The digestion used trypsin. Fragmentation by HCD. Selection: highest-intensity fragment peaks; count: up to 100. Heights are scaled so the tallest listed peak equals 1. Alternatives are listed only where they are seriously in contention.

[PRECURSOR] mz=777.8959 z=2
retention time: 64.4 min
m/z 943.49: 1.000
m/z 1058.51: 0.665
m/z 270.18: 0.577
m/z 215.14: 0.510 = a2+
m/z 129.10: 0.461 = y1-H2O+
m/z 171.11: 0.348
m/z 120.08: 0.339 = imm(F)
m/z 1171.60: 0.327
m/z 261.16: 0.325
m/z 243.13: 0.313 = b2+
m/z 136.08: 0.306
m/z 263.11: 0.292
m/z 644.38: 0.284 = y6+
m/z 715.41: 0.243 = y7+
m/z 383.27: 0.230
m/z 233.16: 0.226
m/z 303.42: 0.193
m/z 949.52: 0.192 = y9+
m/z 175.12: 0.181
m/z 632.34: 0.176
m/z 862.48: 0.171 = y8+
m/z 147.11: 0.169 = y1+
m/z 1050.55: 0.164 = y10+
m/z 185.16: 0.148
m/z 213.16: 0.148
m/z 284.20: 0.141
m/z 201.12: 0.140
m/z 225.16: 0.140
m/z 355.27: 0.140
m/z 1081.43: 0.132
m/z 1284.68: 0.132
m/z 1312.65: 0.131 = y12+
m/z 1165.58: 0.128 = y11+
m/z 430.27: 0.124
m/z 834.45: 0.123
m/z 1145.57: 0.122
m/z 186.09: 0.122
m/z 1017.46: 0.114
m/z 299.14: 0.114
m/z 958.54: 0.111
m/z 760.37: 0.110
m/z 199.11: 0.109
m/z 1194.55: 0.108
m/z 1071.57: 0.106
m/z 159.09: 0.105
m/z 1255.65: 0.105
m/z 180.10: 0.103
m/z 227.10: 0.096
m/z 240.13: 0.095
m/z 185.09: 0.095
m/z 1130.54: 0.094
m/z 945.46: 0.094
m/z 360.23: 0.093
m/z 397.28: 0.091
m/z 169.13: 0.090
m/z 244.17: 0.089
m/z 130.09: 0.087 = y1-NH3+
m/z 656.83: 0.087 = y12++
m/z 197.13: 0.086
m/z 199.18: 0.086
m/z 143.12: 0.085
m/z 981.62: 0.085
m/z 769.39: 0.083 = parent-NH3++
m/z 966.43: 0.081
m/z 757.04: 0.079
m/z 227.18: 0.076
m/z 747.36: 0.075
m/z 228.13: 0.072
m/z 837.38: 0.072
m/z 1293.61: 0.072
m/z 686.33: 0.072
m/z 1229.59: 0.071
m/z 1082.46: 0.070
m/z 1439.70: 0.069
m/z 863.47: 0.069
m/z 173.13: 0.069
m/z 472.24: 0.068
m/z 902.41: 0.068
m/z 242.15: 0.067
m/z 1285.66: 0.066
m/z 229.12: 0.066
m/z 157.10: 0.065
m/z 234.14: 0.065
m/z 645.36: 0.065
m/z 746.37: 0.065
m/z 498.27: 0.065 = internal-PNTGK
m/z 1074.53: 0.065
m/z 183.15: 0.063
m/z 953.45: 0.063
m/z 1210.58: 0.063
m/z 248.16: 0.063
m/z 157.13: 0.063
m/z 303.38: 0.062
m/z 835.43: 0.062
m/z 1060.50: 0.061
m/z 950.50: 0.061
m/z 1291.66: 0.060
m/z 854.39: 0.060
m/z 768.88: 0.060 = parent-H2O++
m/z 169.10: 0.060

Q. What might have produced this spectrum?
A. LEFDTSFAPNTGKK
Certainty: 99%
Likely also present: IFVLDEADEM[Oxidation]LSR, charge 2, m/z 777.38; its peaks: 175.12 y1+, 261.16 b2+, 360.23 b3+, 837.38 y7+, 966.43 y8+, 1293.61 y11+